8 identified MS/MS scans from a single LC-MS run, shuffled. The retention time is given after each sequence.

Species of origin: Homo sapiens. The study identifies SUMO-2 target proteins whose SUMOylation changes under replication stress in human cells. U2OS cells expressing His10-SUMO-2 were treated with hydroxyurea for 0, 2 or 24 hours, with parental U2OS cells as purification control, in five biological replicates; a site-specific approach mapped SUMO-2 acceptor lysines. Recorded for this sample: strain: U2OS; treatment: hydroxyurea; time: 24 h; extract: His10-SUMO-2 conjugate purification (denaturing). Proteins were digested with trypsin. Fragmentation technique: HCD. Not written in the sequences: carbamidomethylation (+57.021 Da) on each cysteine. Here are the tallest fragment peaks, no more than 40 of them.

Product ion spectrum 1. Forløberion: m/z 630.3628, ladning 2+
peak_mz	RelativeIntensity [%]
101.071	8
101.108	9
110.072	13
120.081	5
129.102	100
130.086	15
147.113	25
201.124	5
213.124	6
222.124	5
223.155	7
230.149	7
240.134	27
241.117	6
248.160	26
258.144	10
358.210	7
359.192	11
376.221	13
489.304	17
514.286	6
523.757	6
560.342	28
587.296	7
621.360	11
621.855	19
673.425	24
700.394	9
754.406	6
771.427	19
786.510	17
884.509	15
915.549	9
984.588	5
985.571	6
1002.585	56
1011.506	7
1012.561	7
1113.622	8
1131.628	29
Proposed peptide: KESELLALQTK 99%
Assignments: 147.113: y1, 248.160: y2, 376.221: y3, 489.304: y4, 560.342: y5, 673.425: y6, 786.510: y7, 915.549: y8, 1002.585: y9, 1131.628: y10, 258.144: b2, 587.296: b5, 700.394: b6, 771.427: b7, 884.509: b8, 1012.561: b9, 1113.622: b10, 129.102: y1-H2O, 130.086: y1-NH3, 358.210: y3-H2O, 359.192: y3-NH3, 984.588: y9-H2O, 985.571: y9-NH3, 240.134: b2-H2O, 241.117: b2-NH3, 754.406: b7-NH3, 101.108: a1, 230.149: a2, 621.360: p-H2O^2, 621.855: p-NH3^2, 101.071: immonium Q
Elution time: 36.9 minutes

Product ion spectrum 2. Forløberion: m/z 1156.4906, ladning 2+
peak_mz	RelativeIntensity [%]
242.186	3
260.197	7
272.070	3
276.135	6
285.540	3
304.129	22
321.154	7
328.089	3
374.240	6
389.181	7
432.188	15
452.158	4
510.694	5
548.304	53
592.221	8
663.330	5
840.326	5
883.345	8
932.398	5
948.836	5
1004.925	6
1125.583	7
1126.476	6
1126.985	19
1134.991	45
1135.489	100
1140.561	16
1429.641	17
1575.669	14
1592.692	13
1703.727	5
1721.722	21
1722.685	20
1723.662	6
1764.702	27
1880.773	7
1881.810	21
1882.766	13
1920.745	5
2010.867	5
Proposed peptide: (carb)-PYQCQYCEYRSADSSNLK 99%
Assignments: 260.197: y2, 374.240: y3, 548.304: y5, 663.330: y6, 1140.561: y10, 1429.641: y12, 1592.692: y13, 1880.773: y15, 1004.925: y16^2, 304.129: b2, 432.188: b3, 592.221: b4, 883.345: b6, 242.186: y2-H2O, 1575.669: y13-NH3, 1703.727: y14-NH3, 932.398: y15-NH3^2, 1920.745: b15-H2O, 276.135: a2, 452.158: int. YQC
Elution time: 49.0 minutes

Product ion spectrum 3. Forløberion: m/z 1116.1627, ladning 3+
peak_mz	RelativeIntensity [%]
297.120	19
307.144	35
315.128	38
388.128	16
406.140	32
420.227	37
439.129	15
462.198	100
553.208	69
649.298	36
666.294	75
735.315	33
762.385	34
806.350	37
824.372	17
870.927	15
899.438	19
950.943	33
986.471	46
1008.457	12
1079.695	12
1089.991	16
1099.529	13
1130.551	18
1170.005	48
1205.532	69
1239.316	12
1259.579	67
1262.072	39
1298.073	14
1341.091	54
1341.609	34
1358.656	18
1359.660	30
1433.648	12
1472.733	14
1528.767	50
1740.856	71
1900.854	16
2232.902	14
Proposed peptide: (carb)-TTCFLSALACYDCPDGLVCLSHINDLCK 99%
Assignments: 307.144: y2, 420.227: y3, 649.298: y5, 762.385: y6, 899.438: y7, 986.471: y8, 1259.579: y10, 1358.656: y11, 1528.767: y13, 1740.856: y15, 870.927: y15^2, 1900.854: y16, 950.943: y16^2, 1008.457: y17^2, 1089.991: y18^2, 1170.005: y19^2, 1205.532: y20^2, 1262.072: y21^2, 1341.091: y23^2, 406.140: b3, 553.208: b4, 666.294: b5, 824.372: b7, 388.128: b3-H2O, 735.315: b6-H2O, 806.350: b7-H2O, 439.129: int. CYD, 1359.660: y11 M+1
Elution time: 100.5 minutes

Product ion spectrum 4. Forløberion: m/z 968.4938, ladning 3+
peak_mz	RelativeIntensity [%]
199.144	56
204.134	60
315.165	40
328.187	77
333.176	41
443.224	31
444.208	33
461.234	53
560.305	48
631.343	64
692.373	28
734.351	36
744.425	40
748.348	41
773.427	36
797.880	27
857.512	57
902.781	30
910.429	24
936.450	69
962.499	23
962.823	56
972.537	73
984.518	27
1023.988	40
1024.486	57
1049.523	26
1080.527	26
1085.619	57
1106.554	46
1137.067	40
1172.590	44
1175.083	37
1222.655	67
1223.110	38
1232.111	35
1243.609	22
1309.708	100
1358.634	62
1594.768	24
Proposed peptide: VVEINHEDLGHDHVSHLDILAVQEGK 99%
Assignments: 204.134: y2, 333.176: y3, 461.234: y4, 560.305: y5, 631.343: y6, 744.425: y7, 857.512: y8, 972.537: y9, 1085.619: y10, 1309.708: y12, 773.427: y14^2, 984.518: y18^2, 1175.083: y21^2, 1232.111: y22^2, 199.144: b2, 328.187: b3, 692.373: b6, 936.450: b8, 1049.523: b9, 1106.554: b10, 1243.609: b11, 1358.634: b12, 748.348: b13^2, 1594.768: b14, 797.880: b14^2, 1023.988: b18^2, 1080.527: b19^2, 1137.067: b20^2, 1172.590: b21^2, 315.165: y3-H2O, 443.224: y4-H2O, 444.208: y4-NH3, 1223.110: y22-H2O^2, 962.499: p-H2O^3, 962.823: p-NH3^3, 1024.486: b18^2 M+1
Elution time: 52.6 minutes

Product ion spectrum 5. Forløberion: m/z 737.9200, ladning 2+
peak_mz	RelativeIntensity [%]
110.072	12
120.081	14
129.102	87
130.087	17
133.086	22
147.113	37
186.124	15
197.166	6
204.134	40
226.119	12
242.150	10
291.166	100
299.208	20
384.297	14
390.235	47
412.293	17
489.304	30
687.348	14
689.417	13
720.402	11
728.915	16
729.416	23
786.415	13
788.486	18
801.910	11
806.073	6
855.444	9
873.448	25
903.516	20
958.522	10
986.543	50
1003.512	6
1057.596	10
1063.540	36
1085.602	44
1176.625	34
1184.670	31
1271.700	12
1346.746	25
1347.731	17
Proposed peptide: KGILCDVSIVVSGK 99%
Assignments: 147.113: y1, 204.134: y2, 291.166: y3, 390.235: y4, 489.304: y5, 689.417: y7, 788.486: y8, 903.516: y9, 1063.540: y10, 1176.625: y11, 1346.746: y13, 186.124: b2, 299.208: b3, 412.293: b4, 687.348: b6, 786.415: b7, 873.448: b8, 986.543: b9, 1085.602: b10, 1184.670: b11, 1271.700: b12, 129.102: y1-H2O, 130.087: y1-NH3, 855.444: b8-H2O, 384.297: a4, 728.915: p-H2O^2, 729.416: p-H2O^2 M+1
Elution time: 62.0 minutes

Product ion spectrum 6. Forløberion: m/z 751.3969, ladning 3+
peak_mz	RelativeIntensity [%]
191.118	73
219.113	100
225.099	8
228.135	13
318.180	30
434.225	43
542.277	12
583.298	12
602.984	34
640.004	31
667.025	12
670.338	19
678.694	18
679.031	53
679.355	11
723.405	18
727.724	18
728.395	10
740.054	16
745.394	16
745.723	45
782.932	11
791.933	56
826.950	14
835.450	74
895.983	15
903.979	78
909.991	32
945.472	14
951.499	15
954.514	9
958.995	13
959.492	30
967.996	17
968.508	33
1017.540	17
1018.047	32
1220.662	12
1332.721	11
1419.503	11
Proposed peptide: AFVQHSHLIQHQRVHTGEK 99%
Assignments: 434.225: y4, 954.514: y8, 1332.721: y11, 723.405: y12^2, 835.450: y14^2, 903.979: y15^2, 967.996: y16^2, 1017.540: y17^2, 678.694: y17^3, 727.724: y18^3, 219.113: b2, 318.180: b3, 583.298: b5, 670.338: b6, 791.933: b13^2, 909.991: b15^2, 782.932: y13-H2O^2, 826.950: y14-NH3^2, 958.995: y16-H2O^2, 959.492: y16-NH3^2, 951.499: b16-H2O^2, 191.118: a2, 745.394: p-H2O^3, 745.723: p-NH3^3, 225.099: int. HS, 228.135: int. VQ, 1018.047: y17^2 M+1
Elution time: 18.8 minutes

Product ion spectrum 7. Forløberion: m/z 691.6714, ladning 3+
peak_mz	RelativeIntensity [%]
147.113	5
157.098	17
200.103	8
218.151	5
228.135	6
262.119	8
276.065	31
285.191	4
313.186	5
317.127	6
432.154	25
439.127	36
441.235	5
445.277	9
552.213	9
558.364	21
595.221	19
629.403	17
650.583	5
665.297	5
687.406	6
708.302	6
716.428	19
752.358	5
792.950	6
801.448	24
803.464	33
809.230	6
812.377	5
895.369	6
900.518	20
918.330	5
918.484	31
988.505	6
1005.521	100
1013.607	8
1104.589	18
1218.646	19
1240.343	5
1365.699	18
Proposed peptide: (carb)-ICDYLFNVSDSSALNLAK 99%
Assignments: 147.113: y1, 218.151: y2, 445.277: y4, 558.364: y5, 629.403: y6, 716.428: y7, 803.464: y8, 918.484: y9, 1005.521: y10, 1104.589: y11, 1218.646: y12, 1365.699: y13, 157.098: b1, 317.127: b2, 432.154: b3, 595.221: b4, 708.302: b5, 988.505: y10-NH3, 228.135: int. LN, 262.119: int. FN, 276.065: int. CD, 439.127: int. CDY, 552.213: int. CDYL
Elution time: 97.7 minutes

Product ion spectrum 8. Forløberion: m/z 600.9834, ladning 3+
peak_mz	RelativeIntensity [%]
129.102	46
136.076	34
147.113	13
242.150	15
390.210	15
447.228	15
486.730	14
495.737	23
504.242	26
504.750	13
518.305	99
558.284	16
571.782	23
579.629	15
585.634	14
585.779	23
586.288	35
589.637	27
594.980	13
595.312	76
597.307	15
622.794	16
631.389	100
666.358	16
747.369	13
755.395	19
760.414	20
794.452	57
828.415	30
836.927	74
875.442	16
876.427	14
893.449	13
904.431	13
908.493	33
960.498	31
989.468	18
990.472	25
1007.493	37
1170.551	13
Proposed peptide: KYERGSATNYITRNK 99%
Assignments: 147.113: y1, 518.305: y4, 631.389: y5, 794.452: y6, 908.493: y7, 755.395: y13^2, 836.927: y14^2, 558.284: y14^3, 893.449: b8, 447.228: b8^2, 1007.493: b9, 1170.551: b10, 585.779: b10^2, 129.102: y1-H2O, 828.415: y14-NH3^2, 875.442: b8-H2O, 876.427: b8-NH3, 990.472: b9-NH3, 495.737: b9-NH3^2, 594.980: p-H2O^3, 595.312: p-NH3^3, 136.076: immonium Y
Elution time: 20.5 minutes